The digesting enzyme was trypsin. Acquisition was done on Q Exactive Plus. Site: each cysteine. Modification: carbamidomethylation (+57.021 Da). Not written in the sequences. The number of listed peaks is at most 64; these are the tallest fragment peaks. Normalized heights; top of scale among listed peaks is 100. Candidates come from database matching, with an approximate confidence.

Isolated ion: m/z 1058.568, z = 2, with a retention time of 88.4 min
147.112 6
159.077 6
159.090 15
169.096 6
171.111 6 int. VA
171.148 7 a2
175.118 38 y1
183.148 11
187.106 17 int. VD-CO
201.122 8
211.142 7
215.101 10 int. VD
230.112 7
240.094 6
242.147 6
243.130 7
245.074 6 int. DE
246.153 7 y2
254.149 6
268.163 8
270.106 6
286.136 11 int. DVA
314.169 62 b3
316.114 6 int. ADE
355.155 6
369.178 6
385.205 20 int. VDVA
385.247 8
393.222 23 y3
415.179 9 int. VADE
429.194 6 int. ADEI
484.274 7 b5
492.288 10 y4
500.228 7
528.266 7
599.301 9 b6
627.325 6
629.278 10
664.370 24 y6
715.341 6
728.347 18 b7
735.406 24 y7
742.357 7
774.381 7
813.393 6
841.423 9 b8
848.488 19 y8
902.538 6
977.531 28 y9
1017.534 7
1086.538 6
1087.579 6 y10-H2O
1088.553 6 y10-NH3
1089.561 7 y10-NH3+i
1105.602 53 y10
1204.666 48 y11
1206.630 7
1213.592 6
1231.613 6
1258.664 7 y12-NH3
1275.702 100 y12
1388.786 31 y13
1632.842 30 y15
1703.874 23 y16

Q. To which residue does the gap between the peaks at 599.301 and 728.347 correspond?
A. The gap is 129.046, which matches glutamate (E), residue mass 129.043.

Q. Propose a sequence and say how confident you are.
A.
  VVDVADEIAVQELATAVFAR (confidence 99%)